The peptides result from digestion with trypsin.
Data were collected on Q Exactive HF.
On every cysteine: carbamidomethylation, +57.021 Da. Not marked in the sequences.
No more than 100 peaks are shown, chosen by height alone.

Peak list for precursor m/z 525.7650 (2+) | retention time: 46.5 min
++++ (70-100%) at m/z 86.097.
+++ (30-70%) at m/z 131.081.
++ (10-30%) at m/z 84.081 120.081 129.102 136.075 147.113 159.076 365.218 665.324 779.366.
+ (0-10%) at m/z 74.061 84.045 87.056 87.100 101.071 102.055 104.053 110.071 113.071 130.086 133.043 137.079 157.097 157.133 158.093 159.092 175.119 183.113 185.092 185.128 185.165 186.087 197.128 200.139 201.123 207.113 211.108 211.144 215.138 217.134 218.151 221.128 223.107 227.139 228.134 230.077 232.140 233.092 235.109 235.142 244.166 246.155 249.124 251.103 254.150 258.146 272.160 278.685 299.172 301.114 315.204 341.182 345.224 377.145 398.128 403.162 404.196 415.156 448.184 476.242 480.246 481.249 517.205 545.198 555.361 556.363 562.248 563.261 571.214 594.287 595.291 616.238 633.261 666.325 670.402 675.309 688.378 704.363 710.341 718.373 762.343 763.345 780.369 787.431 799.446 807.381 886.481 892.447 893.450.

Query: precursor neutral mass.
Taking the proton mass 1.00728 off the m/z and then multiplying by 2 gives 1049.515 Da.

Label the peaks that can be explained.
Imm-K-NH3 84.081, Imm-L/I 86.097, Imm-N 87.056, Imm-L/I isotope 87.100, Imm-F 120.081, y1-H2O 129.102, y1-NH3 130.086, a2 131.081, y1 147.113, internal-AL-CO 157.133, internal-NA-CO 158.093, b2 159.076, internal-AL 185.128, internal-NA 186.087, y2-H2O 200.139, y2-NH3 201.123, y2 218.151, internal-LN 228.134, internal-ND 230.077, a3 244.166, b3-H2O 254.150, b3 272.160, internal-ALN 299.172, internal-AND 301.114, y3 365.218, internal-NDF 377.145, internal-NAND 415.156, internal-ANDF 448.184, y4 480.246, y4 isotope 481.249, y5 594.287, y5 isotope 595.291, y6 665.324, y6 isotope 666.325, y7-NH3 762.343, y7-NH3 isotope 763.345, y7 779.366, y7 isotope 780.369, y8 892.447, y8 isotope 893.450

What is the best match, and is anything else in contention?
SALNANDFAK
Confidence: 99%
Could also be: nothing close

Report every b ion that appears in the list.
b2 and b3.

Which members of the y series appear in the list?
y1, y2, y3, y4, y5, y6, y7 and y8.

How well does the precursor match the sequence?
Theoretical m/z 525.7644; mass error +1.2 ppm.